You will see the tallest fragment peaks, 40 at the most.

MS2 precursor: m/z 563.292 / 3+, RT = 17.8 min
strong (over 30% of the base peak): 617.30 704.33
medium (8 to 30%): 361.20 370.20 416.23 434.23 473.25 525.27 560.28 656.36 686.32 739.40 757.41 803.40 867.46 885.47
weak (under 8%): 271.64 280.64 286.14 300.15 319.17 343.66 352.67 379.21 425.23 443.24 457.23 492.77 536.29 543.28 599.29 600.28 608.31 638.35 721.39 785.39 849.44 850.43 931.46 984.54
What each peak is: 319.17 (y(3) +SGR), 416.23 (y(4) +P), 473.25 (y(5) +G), 560.28 (y(6) +S), 280.64 (y(6)^2), 617.30 (y(7) +G), 704.33 (y(8) +S), 352.67 (y(8)^2), 803.40 (y(9) +V), 931.46 (y(10) +Q), 543.28 (b(5)), 656.36 (b(6) +L), 757.41 (b(7) +T), 379.21 (b(7)^2), 885.47 (b(8) +Q), 443.24 (b(8)^2), 984.54 (b(9) +V), 492.77 (b(9)^2), 536.29 (b(10)^2 +S), 271.64 (y(6)-H2O^2), 599.29 (y(7)-H2O), 300.15 (y(7)-H2O^2), 686.32 (y(8)-H2O), 343.66 (y(8)-H2O^2), 785.39 (y(9)-H2O), 457.23 (y(10)-H2O^2), 525.27 (b(5)-H2O), 638.35 (b(6)-H2O), 739.40 (b(7)-H2O), 370.20 (b(7)-H2O^2), 867.46 (b(8)-H2O), 434.23 (b(8)-H2O^2), 286.14 (internal-GLD)
ID: EKGLDLTQVSGSGPSGR 99%
Modifications: none | Theoretical neutral mass: 1686.8537 Da | Matched intensity: 93% | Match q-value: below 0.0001 | Source protein: Acetyltransferase component of pyruvate dehydrogenase complex (pdhC, Q1D8Y6) | Residues: 253-269 | Taxon: Myxococcus xanthus | Measured neutral mass: 1686.854 Da | Order not shown by the fragments: E1-D5, S15-R17

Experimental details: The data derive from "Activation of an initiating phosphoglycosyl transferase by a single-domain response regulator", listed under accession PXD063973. Species of origin: Myxococcus xanthus DK 1622. Conditions of this sample: strain: DK1622 background; material: cells. Proteolysis was carried out with trypsin. Fragmentation: HCD; instrument: Orbitrap Exploris 480.